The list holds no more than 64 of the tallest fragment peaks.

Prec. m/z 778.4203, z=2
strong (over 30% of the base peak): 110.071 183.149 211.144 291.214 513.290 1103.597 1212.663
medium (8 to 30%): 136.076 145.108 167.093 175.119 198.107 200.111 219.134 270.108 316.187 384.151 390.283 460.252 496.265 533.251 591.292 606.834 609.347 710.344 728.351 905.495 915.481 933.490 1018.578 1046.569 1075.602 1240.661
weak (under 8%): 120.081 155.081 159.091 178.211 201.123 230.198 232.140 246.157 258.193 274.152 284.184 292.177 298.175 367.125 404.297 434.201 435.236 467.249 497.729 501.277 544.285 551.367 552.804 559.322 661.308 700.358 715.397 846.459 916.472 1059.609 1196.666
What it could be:
1. [+144.1021]-RPDLYGSLGHPLS	99%
Modifications: an iTRAQ 4-plex tag on the N-terminus
Formula: C67[13C]3H110N19[15N]O20
Monoisotopic mass: 1554.8276 Da
Precursor error: -1.0 ppm
Intensity explained: 48%
Bond coverage: 7 of 12
Protein: Deaminated glutathione amidase (Nit1, Q8VDK1)
Location: 311-323
Organism: Mus musculus
Precursor neutral mass: 1554.826 Da
Residues whose order the peaks leave open: R1-D3, L4-G6, L12-S13
Peak assignments:
- 110.071: immonium H
- 1103.597: b9
- 513.290: b3
- 1212.663: a10
- 145.108: cleaved tag
- 1018.578: a8
- 1075.602: a9
- 316.187: y3
- 1240.661: b10
- 1046.569: b8
- 496.265: b3-NH3
- 136.076: immonium Y
- 933.490: b7
- 219.134: y2
- 609.347: b4-NH3
- 905.495: a7
- 915.481: b7-H2O
- 467.249: b7²⁺
- 916.472: b7-NH3
- 201.123: y2-H2O
- 435.236: y4-H2O
- 846.459: b6
- 298.175: y3-H2O

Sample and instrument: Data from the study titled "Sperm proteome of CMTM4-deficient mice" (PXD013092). The origin of the sample is Mus musculus. Sample conditions: material: sperm; itraq mix: Cmtm4 knockout and wild type. Proteins were proteolysed with trypsin. Instrument = Q Exactive.